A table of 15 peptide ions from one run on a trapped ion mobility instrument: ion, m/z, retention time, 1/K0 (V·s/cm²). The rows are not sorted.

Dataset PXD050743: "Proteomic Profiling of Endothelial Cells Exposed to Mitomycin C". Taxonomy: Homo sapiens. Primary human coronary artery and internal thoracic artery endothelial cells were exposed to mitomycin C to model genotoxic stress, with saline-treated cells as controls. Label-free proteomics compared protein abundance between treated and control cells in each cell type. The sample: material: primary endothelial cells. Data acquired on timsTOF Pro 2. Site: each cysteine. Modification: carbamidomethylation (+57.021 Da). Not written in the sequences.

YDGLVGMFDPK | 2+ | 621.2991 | 45.5 min | 0.920
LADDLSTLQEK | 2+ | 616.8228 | 22.1 min | 0.907
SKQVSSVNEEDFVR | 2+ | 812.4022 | 16.6 min | 1.044
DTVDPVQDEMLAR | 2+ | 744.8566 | 29.5 min | 1.004
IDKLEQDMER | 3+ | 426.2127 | 12.3 min | 0.735
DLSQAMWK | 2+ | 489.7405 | 27.2 min | 0.798
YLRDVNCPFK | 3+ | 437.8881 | 18.9 min | 0.727
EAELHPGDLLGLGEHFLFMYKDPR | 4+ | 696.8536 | 60.7 min | 0.947
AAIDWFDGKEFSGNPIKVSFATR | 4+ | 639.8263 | 53.4 min | 0.902
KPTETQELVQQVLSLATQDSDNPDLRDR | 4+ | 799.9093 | 58.4 min | 0.976
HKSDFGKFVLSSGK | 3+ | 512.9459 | 17.3 min | 0.828
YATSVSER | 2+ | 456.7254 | 16.1 min | 0.760
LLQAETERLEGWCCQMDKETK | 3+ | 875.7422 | 33.4 min | 1.031
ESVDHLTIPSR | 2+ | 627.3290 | 20.0 min | 0.910
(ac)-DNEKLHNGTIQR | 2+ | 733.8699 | 25.0 min | 0.986